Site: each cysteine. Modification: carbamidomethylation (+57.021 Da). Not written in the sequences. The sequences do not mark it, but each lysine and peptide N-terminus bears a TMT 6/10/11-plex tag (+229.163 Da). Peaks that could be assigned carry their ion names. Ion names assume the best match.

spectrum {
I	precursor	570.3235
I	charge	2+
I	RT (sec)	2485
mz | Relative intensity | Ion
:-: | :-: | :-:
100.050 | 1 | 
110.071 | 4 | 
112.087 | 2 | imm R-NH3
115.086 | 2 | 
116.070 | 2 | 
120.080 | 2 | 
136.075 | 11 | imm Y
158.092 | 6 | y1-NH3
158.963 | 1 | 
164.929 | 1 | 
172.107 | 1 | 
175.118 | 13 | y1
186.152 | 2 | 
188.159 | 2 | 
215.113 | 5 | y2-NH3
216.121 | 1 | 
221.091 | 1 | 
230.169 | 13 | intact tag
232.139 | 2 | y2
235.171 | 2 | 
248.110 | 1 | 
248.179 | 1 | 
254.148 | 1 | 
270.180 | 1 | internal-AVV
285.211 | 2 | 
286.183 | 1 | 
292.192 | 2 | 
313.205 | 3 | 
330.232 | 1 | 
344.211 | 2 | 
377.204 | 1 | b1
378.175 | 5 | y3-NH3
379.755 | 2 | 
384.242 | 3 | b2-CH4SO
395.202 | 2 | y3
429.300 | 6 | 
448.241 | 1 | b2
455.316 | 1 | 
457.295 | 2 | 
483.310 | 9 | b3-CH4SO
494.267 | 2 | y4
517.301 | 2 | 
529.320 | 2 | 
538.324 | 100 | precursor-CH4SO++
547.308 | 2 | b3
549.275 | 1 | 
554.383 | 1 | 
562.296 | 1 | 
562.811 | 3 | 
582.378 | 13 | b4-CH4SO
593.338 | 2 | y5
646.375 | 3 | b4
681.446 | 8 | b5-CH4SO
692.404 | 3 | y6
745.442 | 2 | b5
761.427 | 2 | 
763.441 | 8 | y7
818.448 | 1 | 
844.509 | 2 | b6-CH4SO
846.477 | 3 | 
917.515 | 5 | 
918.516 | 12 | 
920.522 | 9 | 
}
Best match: M[+15.9949]AVVVYGR, 99%
Mass error: -4.1 ppm | Cleavages seen: 7 of 7 | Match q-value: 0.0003 | Order taken from the database: none

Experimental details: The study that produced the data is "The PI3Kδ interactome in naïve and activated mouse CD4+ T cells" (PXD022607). Sample origin: Mus musculus. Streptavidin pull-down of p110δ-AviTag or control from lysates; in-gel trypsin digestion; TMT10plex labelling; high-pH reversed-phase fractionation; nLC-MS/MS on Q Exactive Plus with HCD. The sample was digested using trypsin. Acquisition details: instrument Q Exactive Plus, fragmentation HCD.